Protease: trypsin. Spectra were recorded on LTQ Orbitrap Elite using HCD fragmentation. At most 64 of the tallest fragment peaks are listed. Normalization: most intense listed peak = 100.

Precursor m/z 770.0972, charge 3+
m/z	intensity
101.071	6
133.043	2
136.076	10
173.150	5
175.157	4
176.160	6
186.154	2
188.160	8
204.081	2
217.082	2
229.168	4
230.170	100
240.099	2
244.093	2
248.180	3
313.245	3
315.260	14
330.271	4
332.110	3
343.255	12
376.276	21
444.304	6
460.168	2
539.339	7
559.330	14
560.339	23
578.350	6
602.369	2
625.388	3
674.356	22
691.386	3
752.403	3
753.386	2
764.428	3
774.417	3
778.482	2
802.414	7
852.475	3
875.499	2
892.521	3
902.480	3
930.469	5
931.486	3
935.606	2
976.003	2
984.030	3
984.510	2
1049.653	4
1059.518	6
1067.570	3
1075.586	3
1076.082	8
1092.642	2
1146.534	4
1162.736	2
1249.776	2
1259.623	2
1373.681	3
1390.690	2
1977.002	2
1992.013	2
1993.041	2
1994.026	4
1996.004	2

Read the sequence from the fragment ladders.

The precursor appears at m/z 770.0972 with charge 3+; its neutral mass is 2307.270 Da.

y series, reading in from the C-terminus, initial value water plus a proton (19.018):
y1 376.276: +357.258 = K(+229.16)
y(n) 578.350: +202.074 = a gap, perhaps A + M, or D + S
y(n) 935.606: +357.256 = K(+229.16)
y(n) 1049.653: +114.047 = N
y(n) 1162.736: +113.083 = L/I
y(n) 1249.776: +87.040 = S
What remains between the final y ion and the whole peptide (MH+)? 1058.50 = residues left unassigned

b-ion series, N-terminus onward, starting at 1.007 (a proton):
b1 343.255: +342.248 = L/I with the terminal +229.16
b2 444.304: +101.049 = T
b3 559.330: +115.026 = D
b4 674.356: +115.026 = D
b5 802.414: +128.058 = Q
b6 930.469: +128.055 = Q
b7 1059.518: +129.049 = E
b9 1259.623: +200.105 = a gap, perhaps L/I + S, or T + V
b10 1373.681: +114.058 = N
Taking water and the last b ion from MH+ leaves 916.59 = residues left unassigned

These steps get as far as (tmt)-LTDDQQESLNK(tmt){202.074}K(tmt), leaving the gaps open. L stands for leucine or isoleucine, which have the same mass.

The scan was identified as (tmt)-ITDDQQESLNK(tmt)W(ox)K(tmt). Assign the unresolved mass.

W(ox) accounts for the 202.074 gap (calc. 202.074).
Whole peptide: calculated 2307.268 Da, measured 2307.270.

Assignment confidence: 90%
Labelled peaks: imm. Q at 101.071, intact tag at 230.170, a1 at 315.260, int TDD at 332.110, b1 at 343.255, y1 at 376.276, b2 at 444.304, int TDDQ at 460.168, b3 at 559.330, y2-H2O at 560.339, y2 at 578.350, y6^2 at 625.388, b4 at 674.356, precursor-NH3^3 at 764.428, a5 at 774.417, b5 at 802.414, a6 at 902.480, b6 at 930.469, y3 at 935.606, y4 at 1049.653, b7 at 1059.518, y5 at 1162.736, y6 at 1249.776, b9 at 1259.623, b10 at 1373.681